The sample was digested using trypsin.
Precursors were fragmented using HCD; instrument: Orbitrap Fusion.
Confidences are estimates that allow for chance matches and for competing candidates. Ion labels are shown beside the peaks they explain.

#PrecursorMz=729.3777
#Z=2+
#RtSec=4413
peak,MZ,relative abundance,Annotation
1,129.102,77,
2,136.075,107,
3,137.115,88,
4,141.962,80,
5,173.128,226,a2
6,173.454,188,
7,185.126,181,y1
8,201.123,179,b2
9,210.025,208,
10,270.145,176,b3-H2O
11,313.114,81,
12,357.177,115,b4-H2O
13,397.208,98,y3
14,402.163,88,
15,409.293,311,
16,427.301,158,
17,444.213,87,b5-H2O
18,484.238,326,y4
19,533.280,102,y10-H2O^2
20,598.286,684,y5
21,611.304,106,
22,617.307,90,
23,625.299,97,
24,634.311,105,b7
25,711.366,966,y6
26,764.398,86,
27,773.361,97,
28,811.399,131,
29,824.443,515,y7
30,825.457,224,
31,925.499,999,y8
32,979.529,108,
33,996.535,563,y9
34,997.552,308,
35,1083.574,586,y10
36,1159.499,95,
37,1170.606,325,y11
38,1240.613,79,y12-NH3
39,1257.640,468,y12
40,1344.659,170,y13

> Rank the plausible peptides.
LSSSSATLLNSPDR[Label:13C(6)15N(4)] (near certain)

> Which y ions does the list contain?
y1, y3, y4, y5, y6, y7, y8, y9, y10, y11, y12 and y13.

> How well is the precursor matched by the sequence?
The m/z calculates to 729.3771, so the error is +0.8 ppm.

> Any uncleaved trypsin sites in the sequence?
None.